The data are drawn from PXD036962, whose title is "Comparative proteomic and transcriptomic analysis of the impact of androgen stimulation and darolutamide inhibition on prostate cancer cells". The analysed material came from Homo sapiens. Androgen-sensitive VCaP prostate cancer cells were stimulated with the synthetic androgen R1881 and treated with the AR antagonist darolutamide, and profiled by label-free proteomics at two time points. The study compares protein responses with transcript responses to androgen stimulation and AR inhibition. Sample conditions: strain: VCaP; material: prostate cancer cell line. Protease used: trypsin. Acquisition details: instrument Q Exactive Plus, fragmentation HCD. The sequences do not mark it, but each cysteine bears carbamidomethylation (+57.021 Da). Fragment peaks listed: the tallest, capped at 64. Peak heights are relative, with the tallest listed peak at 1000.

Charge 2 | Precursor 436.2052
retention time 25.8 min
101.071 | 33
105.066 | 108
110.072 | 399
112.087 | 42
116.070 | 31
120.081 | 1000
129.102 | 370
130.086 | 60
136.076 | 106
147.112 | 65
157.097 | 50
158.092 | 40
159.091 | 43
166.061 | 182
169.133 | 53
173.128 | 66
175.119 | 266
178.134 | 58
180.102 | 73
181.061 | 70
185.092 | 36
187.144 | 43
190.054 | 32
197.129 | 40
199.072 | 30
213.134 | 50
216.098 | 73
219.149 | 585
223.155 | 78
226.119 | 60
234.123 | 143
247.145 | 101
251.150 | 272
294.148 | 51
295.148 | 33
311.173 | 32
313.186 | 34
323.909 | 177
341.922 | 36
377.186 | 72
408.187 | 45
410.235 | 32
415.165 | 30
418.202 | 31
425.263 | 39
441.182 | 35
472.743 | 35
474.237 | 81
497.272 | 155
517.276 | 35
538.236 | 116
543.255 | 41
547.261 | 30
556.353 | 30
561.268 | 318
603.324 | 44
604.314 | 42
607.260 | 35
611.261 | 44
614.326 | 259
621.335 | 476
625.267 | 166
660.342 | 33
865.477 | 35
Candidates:
* FVSPM(+15.99)M(+15.99)K, 99%
Precursor error: -2.4 ppm
Share of listed intensity explained: 42%
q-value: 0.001
Protein match: Transmembrane and coiled-coil domain protein 3 (TMCC3, Q9ULS5)
Position in protein: 435-441
Observed mass: 870.396 Da
Order taken from the database: F1-V2
Labelled peaks:
101.071 | 33 "unassigned"
105.066 | 108 "unassigned"
110.072 | 399 "unassigned"
112.087 | 42 "unassigned"
116.070 | 31 "unassigned"
120.081 | 1000 "Imm-F"
129.102 | 370 "y1-H2O"
130.086 | 60 "y1-NH3"
136.076 | 106 "unassigned"
147.112 | 65 "y1"
157.097 | 50 "unassigned"
158.092 | 40 "unassigned"
159.091 | 43 "unassigned"
166.061 | 182 "unassigned"
169.133 | 53 "unassigned"
173.128 | 66 "unassigned"
175.119 | 266 "unassigned"
178.134 | 58 "unassigned"
180.102 | 73 "unassigned"
181.061 | 70 "unassigned"
185.092 | 36 "unassigned"
187.144 | 43 "unassigned"
190.054 | 32 "unassigned"
197.129 | 40 "unassigned"
199.072 | 30 "unassigned"
213.134 | 50 "unassigned"
216.098 | 73 "unassigned"
219.149 | 585 "a2"
223.155 | 78 "unassigned"
226.119 | 60 "unassigned"
234.123 | 143 "unassigned"
247.145 | 101 "b2"
251.150 | 272 "unassigned"
294.148 | 51 "y2"
295.148 | 33 "unassigned"
311.173 | 32 "unassigned"
313.186 | 34 "unassigned"
323.909 | 177 "unassigned"
341.922 | 36 "unassigned"
377.186 | 72 "y3-CH4SO"
408.187 | 45 "unassigned"
410.235 | 32 "unassigned"
415.165 | 30 "unassigned"
418.202 | 31 "unassigned"
425.263 | 39 "unassigned"
441.182 | 35 "y3"
472.743 | 35 "unassigned"
474.237 | 81 "y4-CH4SO"
497.272 | 155 "unassigned"
517.276 | 35 "unassigned"
538.236 | 116 "y4"
543.255 | 41 "unassigned"
547.261 | 30 "unassigned"
556.353 | 30 "unassigned"
561.268 | 318 "y5-CH4SO"
603.324 | 44 "unassigned"
604.314 | 42 "unassigned"
607.260 | 35 "y5-H2O"
611.261 | 44 "unassigned"
614.326 | 259 "unassigned"
621.335 | 476 "unassigned"
625.267 | 166 "y5"
660.342 | 33 "y6-CH4SO"
865.477 | 35 "unassigned"